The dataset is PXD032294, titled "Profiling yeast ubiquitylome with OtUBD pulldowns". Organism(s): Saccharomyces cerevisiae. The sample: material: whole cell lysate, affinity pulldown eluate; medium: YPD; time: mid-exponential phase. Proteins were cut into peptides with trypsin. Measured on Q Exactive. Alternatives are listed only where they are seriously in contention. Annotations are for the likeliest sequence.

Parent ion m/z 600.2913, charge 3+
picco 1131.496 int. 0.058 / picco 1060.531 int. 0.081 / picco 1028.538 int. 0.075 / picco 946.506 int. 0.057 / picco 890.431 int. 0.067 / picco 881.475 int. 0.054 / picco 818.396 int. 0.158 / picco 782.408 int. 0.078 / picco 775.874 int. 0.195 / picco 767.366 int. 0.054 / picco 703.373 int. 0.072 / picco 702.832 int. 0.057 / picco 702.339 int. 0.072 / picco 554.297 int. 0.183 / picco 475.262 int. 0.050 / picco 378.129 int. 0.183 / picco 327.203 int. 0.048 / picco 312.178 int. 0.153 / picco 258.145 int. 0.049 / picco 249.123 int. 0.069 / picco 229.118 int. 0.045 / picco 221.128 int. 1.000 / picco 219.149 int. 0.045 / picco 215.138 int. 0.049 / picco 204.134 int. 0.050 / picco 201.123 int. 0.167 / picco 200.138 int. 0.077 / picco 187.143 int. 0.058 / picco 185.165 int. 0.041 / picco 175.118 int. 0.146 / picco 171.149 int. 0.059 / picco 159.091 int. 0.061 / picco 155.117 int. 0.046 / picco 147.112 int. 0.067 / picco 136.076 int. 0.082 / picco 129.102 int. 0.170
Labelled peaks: {"y1+": 147.112, "y2+": 204.134, "y4+": 475.262, "y6+": 703.373, "y7+": 818.396, "y8+": 946.506, "y9+": 1060.531, "y12++": 702.339, "y13++": 775.874, "b2+": 249.123, "y1-H2O+": 129.102, "y13-NH3++": 767.366, "a2+": 221.128, "int. DL-CO": 201.123, "int. DL": 229.118, "int. FDD": 378.129}
Peptide matches:
#1 TFFDDLNKDLDRDGK (confidence 99%)
Formula: C78H119N21O28; Precursor error: -0.7 ppm; Intensity explained: 63%; Backbone bonds with an ion: 9 of 14; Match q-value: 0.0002; Protein's organism: Saccharomyces cerevisiae; Measured neutral mass: 1797.852 Da; Residues whose order the peaks leave open: T1-F2, D4-L6, L10-D11, R12-D13